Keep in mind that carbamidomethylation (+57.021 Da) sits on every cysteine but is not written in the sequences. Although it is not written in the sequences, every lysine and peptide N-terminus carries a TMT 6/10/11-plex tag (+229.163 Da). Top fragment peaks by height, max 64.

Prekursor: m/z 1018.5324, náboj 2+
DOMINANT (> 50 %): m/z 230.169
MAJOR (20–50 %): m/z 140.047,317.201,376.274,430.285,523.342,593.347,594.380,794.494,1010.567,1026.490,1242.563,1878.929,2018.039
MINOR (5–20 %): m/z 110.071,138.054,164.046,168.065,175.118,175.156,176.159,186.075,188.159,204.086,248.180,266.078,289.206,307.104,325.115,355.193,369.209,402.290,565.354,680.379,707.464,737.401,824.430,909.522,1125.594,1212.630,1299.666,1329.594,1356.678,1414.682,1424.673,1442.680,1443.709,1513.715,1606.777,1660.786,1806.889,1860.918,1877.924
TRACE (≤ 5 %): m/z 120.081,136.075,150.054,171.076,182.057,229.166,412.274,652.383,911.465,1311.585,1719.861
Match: SLYSGSSDTDSLAFK [high]
Formula: C84[13C]8H144N18[15N]2O31; Theoretical neutral mass: 2035.0515 Da; Mass error: -0.6 ppm; Share of listed intensity explained: 73%; Protein match: Macrophage mannose receptor 1-like (NEMVEDRAFT_v1g238062, A7RGE1); Residues the ladder does not order: none
Marked peaks: 230.169 [tag ion] | 376.274 [y1] | 430.285 [b2] | 794.494 [y5] | 317.201 [b1] | 523.342 [y2] | 1242.563 [b10] | 593.347 [b3] | 594.380 [y3] | 1026.490 [b8] | 1010.567 [y7] | 1443.709 [y12] | 680.379 [b4] | 402.290 [a2] | 1513.715 [b13] | 1356.678 [y11] | 1329.594 [b11] | 1606.777 [y13] | 824.430 [b6] | 565.354 [a3] | 289.206 [a1] | 1442.680 [b12] | 707.464 [y4] | 737.401 [b5] | 1212.630 [y9] | 1414.682 [a12] | 909.522 [y6] | 1660.786 [b14] | 1299.666 [y10] | 1125.594 [y8] | 1424.673 [b12-H2O] | 120.081 [imm F] | 1311.585 [b11-H2O] | 136.075 [imm Y] | 911.465 [b7] | 652.383 [a4] | 1719.861 [y14] | 412.274 [b2-H2O]

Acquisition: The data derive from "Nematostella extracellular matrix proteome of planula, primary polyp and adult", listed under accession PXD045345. Derived from Nematostella vectensis. The protease used was trypsin. The instrument in this experiment was Q Exactive.